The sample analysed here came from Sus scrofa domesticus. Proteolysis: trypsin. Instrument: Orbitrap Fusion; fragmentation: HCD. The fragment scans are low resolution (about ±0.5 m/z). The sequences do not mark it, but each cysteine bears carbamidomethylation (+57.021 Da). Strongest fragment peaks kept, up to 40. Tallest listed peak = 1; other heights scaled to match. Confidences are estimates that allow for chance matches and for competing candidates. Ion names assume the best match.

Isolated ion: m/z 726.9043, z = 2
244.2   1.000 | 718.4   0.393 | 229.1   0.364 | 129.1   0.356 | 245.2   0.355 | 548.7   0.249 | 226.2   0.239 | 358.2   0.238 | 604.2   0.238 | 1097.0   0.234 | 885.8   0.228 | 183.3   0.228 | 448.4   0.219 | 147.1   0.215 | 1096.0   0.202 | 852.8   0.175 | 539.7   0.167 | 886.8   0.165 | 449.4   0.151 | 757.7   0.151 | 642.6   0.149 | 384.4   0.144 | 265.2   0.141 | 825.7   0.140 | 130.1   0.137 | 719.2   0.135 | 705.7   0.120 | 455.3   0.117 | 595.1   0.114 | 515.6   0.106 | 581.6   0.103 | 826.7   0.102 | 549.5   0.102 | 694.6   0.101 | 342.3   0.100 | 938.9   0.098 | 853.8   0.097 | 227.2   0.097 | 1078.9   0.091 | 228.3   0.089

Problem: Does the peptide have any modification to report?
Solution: Modified: yes (acetylation on the N-terminus).

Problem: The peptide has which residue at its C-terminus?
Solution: K = lysine.

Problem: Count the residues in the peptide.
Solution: 13 amino acid residues.

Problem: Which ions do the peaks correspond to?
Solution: 147.1 [y1 +K] | 244.2 [y2 +P] | 515.6 [y5 +LGT] | 757.7 [y7 +EI] | 885.8 [y8 +K] | 1096.0 [y10 +PI] | 548.7 [y10^2] | 229.1 [b2 +(+42.01)-AD] | 358.2 [b3 +E] | 455.3 [b4 +P] | 825.7 [b7 +IKE] | 129.1 [y1-H2O] | 226.2 [y2-H2O] | 384.4 [y4-H2O] | 1078.9 [y10-NH3] | 718.4 [p-H2O^2] | 886.8 [y8 iso1]

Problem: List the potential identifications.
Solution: (+42.01)-ADEPIKEILGTPK, probability 99%

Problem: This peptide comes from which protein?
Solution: Transmembrane protein 100 (TMEM100, A0A8D0VUB3), residues 2 to 14.

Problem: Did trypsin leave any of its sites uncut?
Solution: It contains 1, located after K6.

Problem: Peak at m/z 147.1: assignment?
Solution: The annotation at m/z 147.1 is y1, which stands for the last residue (K), charge 1+.

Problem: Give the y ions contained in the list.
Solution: y1, y2, y5, y7, y8 and y10.